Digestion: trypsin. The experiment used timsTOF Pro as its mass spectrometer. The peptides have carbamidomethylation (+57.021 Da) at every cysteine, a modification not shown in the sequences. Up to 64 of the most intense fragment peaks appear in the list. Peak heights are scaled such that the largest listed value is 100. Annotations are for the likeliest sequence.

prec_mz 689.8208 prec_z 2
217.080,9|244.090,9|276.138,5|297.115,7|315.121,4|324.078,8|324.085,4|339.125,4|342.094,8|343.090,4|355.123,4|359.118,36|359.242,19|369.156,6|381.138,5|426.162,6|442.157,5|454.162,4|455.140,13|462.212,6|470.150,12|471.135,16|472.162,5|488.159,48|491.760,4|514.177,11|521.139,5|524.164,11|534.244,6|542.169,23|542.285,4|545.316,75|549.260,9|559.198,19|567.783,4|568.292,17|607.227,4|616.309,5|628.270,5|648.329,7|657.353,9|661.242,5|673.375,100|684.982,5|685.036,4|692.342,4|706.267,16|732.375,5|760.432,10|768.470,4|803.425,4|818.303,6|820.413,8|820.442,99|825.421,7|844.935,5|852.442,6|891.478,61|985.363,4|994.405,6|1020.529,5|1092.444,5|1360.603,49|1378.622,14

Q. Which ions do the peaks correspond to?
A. y3 +ALR = 359.242, y4 +W = 545.316, y5 +Q = 673.375, y6 +F = 820.442, y7 +A = 891.478, y8 +E = 1020.529, y9^2 +N = 567.783, b3 +DEN = 359.118, b4 +E = 488.159, b5 +A = 559.198, b6 +F = 706.267, y6-NH3 = 803.425, b3-NH3 = 342.094, b4-H2O = 470.150, b4-NH3 = 471.135, b5-NH3 = 542.169, a2 = 217.080, int EN = 244.090, int FQW = 462.212

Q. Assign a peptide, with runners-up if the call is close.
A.
1) DENEAFQWALR - firm

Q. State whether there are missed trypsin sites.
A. No site was missed.

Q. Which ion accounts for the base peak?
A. You are looking at y5 at m/z 673.375, which corresponds to the last 5 residues (QWALR), charge 1+.

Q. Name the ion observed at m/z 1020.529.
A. Assignment for m/z 1020.529: y8, i.e. the last 8 residues (EAFQWALR), charge 1+.

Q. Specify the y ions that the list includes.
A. y3, y4, y5, y6, y7, y8 and y9.